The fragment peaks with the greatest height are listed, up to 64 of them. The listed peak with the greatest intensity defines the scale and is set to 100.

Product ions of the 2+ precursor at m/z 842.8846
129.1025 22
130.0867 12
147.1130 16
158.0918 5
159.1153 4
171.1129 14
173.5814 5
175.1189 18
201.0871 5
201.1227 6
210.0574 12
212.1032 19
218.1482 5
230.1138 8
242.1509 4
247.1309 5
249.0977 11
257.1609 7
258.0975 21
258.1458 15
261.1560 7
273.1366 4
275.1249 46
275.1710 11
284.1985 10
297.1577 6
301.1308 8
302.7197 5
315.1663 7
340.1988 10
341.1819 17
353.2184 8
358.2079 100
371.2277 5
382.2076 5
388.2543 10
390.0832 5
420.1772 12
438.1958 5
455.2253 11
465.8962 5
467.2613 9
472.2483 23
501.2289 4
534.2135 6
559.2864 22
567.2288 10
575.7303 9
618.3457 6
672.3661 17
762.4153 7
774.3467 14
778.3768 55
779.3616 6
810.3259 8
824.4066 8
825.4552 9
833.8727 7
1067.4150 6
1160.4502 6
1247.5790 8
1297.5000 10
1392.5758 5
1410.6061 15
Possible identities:
#1 HHYEQDQETELQK (99%)
Mods: none
Molecular formula: C71H105N21O27
Calculated mass: 1683.7489 Da
Precursor error: +3.4 ppm
Share of listed intensity explained: 34%
Order not shown by the fragments: Q5-D6, Q7-E8, T9-E10
Explained peaks:
129.1025 22 y1-H2O
130.0867 12 y1-NH3
147.1130 16 y1
158.0918 5 n/a
159.1153 4 n/a
171.1129 14 n/a
173.5814 5 n/a
175.1189 18 n/a
201.0871 5 n/a
201.1227 6 n/a
210.0574 12 n/a
212.1032 19 n/a
218.1482 5 n/a
230.1138 8 n/a
242.1509 4 n/a
247.1309 5 a2
249.0977 11 n/a
257.1609 7 y2-H2O
258.0975 21 n/a
258.1458 15 y2-NH3
261.1560 7 n/a
273.1366 4 n/a
275.1249 46 b2
275.1710 11 y2
284.1985 10 n/a
297.1577 6 n/a
301.1308 8 n/a
302.7197 5 n/a
315.1663 7 n/a
340.1988 10 n/a
341.1819 17 n/a
353.2184 8 n/a
358.2079 100 n/a
371.2277 5 y3-NH3
382.2076 5 n/a
388.2543 10 y3
390.0832 5 n/a
420.1772 12 b3-H2O
438.1958 5 b3
455.2253 11 n/a
465.8962 5 n/a
467.2613 9 n/a
472.2483 23 n/a
501.2289 4 n/a
534.2135 6 b8++
559.2864 22 n/a
567.2288 10 b4
575.7303 9 b9-H2O++
618.3457 6 y5
672.3661 17 n/a
762.4153 7 n/a
774.3467 14 y12++
778.3768 55 n/a
779.3616 6 n/a
810.3259 8 b6
824.4066 8 n/a
825.4552 9 n/a
833.8727 7 prec-H2O++
1067.4150 6 b8
1160.4502 6 n/a
1247.5790 8 y10
1297.5000 10 b10
1392.5758 5 b11-H2O
1410.6061 15 b11

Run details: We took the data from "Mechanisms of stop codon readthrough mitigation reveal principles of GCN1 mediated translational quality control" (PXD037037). Organisms in this study: Caenorhabditis elegans and Homo sapiens. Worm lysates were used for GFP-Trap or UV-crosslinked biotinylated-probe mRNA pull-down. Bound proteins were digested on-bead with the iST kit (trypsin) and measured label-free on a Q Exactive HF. Cleavage enzyme: trypsin. Instrument: Q Exactive HF; fragmentation: HCD.